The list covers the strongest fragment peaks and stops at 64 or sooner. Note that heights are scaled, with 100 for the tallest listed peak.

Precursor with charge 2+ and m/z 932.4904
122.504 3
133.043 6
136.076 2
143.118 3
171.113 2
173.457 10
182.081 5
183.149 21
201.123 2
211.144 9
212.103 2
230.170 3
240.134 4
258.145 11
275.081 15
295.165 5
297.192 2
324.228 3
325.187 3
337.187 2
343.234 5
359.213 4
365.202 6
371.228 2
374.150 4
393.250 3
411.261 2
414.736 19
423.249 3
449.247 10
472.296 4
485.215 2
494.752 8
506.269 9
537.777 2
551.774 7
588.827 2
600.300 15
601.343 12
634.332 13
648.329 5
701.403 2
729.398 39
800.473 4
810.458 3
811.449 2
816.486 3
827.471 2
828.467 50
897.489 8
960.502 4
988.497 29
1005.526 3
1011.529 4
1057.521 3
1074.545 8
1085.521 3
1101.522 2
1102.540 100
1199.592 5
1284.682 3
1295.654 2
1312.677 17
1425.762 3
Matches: {"[TMT6plex]-ELEQVC[Carbamidomethyl]NPIISGLY": 0.99}
PTMs: a TMT 6/10/11-plex tag on the N-terminus and carbamidomethylation on C6
Chemical formula: C80[13C]4H135N18[15N]O26S
Precursor mass error: +0.6 ppm
Matched intensity: 73%
Bonds covered: 12 of 13
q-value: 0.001
Species: Homo sapiens
Peak identities: 133.043 is C(cam) immonium | 136.076 is Y immonium | 143.118 is int. GL-CO | 171.113 is int. GL | 182.081 is y1 | 183.149 is int. PI-CO | 201.123 is int. IS | 211.144 is int. PI | 212.103 is int. NP | 230.170 is intact tag | 240.134 is int. ISG-H2O | 258.145 is int. ISG | 275.081 is int. C[Carbamidomethyl]N | 295.165 is y2 | 324.228 is int. PII | 325.187 is int. NPI | 359.213 is b1 | 371.228 is int. IISG | 374.150 is int. VC[Carbamidomethyl]N | 411.261 is int. PIIS | 472.296 is b2 | 485.215 is int. C[Carbamidomethyl]NPI | 601.343 is b3 | 701.403 is a4 | 729.398 is b4 | 800.473 is a5 | 810.458 is b5-H2O | 828.467 is b5 | 960.502 is a6 | 988.497 is b6 | 1074.545 is a7 | 1085.521 is b7-NH3 | 1102.540 is b7 | 1199.592 is b8 | 1284.682 is a9 | 1295.654 is b9-NH3 | 1312.677 is b9 | 1425.762 is b10

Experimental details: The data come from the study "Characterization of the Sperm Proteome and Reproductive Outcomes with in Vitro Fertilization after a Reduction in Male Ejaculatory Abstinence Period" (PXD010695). The sample originates from Homo sapiens. Recorded for this sample: material: sperm from semen; clinical group: normal. Protease used: trypsin. Spectra were recorded on Orbitrap Fusion using HCD fragmentation.